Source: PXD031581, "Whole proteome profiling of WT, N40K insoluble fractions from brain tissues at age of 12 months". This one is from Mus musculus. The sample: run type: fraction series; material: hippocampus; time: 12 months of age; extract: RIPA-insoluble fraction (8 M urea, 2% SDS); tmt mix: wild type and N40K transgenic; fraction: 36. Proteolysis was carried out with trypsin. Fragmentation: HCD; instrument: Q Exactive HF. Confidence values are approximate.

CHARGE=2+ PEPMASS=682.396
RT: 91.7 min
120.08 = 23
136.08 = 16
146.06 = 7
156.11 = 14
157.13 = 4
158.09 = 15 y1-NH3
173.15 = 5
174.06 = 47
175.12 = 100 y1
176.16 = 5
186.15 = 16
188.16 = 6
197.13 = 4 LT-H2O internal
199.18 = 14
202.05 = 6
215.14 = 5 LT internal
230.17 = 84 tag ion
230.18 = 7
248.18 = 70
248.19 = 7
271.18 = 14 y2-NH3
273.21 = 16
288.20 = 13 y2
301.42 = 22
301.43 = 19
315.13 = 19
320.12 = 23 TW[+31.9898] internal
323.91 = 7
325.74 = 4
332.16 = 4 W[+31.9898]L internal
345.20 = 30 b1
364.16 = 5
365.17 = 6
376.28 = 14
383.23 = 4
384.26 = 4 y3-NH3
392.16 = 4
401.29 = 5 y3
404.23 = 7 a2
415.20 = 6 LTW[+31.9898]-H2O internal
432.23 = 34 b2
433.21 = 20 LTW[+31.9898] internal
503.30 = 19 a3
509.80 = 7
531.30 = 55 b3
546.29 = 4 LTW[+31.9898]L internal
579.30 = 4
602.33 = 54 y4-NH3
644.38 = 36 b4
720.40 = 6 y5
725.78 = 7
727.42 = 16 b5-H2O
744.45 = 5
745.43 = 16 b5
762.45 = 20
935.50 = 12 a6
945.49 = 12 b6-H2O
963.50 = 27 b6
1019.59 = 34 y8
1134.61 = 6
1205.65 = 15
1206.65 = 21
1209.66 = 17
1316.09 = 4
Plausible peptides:
1. [+229.1629]-DSVLTW[+31.9898]LLR	90%
Molecular formula: C59[13C]4H103N14[15N]O18
Explained intensity: 58%
Bond coverage: 8 of 8
Order not fixed by the main ion series: none